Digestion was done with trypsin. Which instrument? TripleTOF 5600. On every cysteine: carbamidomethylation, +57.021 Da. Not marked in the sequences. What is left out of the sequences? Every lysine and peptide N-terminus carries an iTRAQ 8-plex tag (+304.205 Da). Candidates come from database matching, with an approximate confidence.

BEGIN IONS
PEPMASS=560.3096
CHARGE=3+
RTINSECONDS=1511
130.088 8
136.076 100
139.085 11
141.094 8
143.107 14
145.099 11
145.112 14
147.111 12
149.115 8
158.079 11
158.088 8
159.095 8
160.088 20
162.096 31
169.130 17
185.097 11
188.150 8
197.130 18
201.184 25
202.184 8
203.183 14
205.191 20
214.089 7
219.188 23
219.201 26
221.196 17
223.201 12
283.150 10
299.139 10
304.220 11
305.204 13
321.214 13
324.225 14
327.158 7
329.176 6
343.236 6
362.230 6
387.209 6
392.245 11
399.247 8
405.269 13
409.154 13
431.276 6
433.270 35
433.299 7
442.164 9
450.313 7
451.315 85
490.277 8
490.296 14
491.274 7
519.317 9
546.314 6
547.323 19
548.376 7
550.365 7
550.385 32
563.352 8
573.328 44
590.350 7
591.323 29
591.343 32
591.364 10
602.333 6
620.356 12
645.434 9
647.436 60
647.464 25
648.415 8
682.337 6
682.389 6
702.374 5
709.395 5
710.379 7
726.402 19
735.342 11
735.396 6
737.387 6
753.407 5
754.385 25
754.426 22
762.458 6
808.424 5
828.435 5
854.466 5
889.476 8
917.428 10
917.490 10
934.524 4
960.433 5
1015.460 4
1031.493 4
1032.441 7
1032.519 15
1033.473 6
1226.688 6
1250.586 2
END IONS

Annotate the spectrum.
Y immonium 136.076; y1 451.315; y3 647.436; b3-H2O 573.328; b1 433.270; b3 591.343; y2 550.385; y3++ 324.225; b2 490.296; a1 405.269; a3 563.352; y4 762.458; b4-NH3 737.387; b6-NH3 1015.460

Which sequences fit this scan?
QGTYYDPVK - confident, 99%

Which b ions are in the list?
b1, b2 and b3.

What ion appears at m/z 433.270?
mz=433.270; ion=b1; description=the first residue (Q), charge 1+

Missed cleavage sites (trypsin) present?
It has none.

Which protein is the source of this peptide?
Latent transforming growth factor beta binding protein 1 (LTBP1, A0ABI7WTN2), residues 1450 to 1458.